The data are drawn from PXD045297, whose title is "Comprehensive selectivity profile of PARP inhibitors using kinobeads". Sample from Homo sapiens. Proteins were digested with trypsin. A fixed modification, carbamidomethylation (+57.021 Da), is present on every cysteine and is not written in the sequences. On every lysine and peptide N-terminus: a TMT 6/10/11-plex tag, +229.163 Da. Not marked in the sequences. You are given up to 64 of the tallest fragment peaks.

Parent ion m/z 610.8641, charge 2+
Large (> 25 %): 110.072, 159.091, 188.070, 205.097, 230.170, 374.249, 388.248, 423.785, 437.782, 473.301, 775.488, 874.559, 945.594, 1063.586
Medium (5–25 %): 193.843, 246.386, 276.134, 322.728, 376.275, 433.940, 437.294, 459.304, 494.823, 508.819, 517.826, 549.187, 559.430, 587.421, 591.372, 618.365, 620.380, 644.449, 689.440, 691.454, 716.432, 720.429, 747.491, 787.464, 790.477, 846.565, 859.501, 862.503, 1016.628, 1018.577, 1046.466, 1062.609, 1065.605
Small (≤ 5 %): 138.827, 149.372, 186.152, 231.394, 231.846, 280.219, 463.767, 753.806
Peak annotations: 205.097: y1, 276.134: y2, 644.449: b2, 775.488: b3, 874.559: b4, 437.782: b4++, 945.594: b5, 473.301: b5++, 1016.628: b6, 508.819: b6++, 559.430: a1, 747.491: a3, 846.565: a4, 159.091: immonium W, 230.170: whole tag
Interpretation: KGMVAAW (99%)
Mods: only the fixed ones; Precursor error: -1.3 ppm; Matched intensity: 45%; Protein match: Ribosyldihydronicotinamide dehydrogenase [quinone] (NQO2, P16083); Location: 202-208; Measured neutral mass: 1219.714 Da; Peptide ends: one end was not made by the enzyme